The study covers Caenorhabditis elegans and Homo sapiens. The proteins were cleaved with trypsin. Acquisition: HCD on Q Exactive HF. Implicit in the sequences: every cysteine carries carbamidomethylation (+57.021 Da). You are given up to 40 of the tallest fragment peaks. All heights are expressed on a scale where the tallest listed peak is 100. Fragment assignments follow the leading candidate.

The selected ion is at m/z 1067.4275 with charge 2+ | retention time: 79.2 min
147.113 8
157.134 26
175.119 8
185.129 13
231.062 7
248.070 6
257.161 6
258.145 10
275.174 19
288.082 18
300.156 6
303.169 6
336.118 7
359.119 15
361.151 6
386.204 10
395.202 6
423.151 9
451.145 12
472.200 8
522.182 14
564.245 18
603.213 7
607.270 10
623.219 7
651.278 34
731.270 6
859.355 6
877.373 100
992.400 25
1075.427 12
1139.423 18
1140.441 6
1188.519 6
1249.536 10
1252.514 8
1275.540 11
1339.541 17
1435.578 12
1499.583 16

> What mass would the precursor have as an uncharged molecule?
2132.840 Da = 2 × (m/z − 1.00728).

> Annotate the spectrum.
147.113,y1+ +K
275.174,y2+ +Q
564.245,y4+ +CE
651.278,y5+ +S
877.373,y7+ +PE
992.400,y8+ +D
1252.514,y10+ +LM[+15.9949]
1339.541,y11+ +S
1499.583,y12+ +C
185.129,b2+ +AI
300.156,b3+ +D
472.200,b5+ +DG
257.161,y2-H2O+
258.145,y2-NH3+
386.204,y3-H2O+
859.355,y7-H2O+
1188.519,y10-CH4SO+
1435.578,y12-CH4SO+
157.134,a2+
231.062,internal-DD
248.070,internal-CS
288.082,internal-DDG
336.118,internal-DGY
451.145,internal-DDGY
603.213,internal-PESCE
731.270,internal-PESCEQ

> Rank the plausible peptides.
* AIDDGYCSLM[+15.9949]DPESCEQK, 0.99

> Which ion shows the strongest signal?
The ion observed at m/z 877.373 is y7+. It represents the last 7 residues (PESCEQK), charge 1+.

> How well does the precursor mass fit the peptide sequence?
The calculated m/z is 1067.4241, so the error is +3.2 ppm.